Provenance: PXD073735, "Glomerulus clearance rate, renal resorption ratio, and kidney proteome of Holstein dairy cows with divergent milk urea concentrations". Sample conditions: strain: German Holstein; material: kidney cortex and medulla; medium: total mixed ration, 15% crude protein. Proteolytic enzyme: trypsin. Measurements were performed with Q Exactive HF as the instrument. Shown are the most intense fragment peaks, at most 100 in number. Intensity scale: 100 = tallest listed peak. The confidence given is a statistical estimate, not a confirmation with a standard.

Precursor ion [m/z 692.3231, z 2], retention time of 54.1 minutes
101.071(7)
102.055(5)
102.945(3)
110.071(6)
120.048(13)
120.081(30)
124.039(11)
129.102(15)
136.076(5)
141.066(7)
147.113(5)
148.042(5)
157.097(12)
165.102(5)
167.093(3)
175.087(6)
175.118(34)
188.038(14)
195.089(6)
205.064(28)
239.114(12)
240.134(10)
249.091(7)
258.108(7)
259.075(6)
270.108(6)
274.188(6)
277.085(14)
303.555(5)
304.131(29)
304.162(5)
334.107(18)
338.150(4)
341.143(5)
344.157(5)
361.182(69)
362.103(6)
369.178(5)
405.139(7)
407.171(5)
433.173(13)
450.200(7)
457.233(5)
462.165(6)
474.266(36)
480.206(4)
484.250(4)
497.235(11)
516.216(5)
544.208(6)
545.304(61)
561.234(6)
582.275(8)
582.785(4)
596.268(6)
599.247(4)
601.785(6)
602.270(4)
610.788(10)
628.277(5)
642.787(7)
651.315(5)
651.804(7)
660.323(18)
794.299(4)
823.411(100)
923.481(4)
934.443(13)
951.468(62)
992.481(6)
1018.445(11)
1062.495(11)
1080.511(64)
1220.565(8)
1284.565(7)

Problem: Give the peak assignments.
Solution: imm(Q) 101.071, imm(E) 102.055, imm(F) 120.081, a2 129.102, b2 157.097, y1 175.118, internal-GM(ox) 205.064, b3-CH4SO 240.134, internal-M(ox)E-CO 249.091, internal-EQ 258.108, internal-M(ox)E-H2O 259.075, internal-M(ox)E 277.085, b3 304.131, y2 304.162, internal-GM(ox)E 334.107, y3-NH3 344.157, y3 361.182, b4-CH4SO 369.178, internal-M(ox)EQ 405.139, internal-QMF 407.171, b4 433.173, internal-GM(ox)EQ 462.165, y4 474.266, b5-CH4SO 497.235, b5-NH3 544.208, y5 545.304, b5 561.234, y11-CH4SO++ 610.788, b6-CH4SO 628.277, y11++ 642.787, parent-CH4SO++ 660.323, y7 823.411, y8-NH3 934.443, y8 951.468, y9 1080.511, y11-CH4SO 1220.565, y11 1284.565

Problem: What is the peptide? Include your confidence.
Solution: {"VGM(ox)EQMFALGER": "99%"}

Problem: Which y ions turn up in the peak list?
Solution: y1, y2, y3, y4, y5, y7, y8, y9 and y11.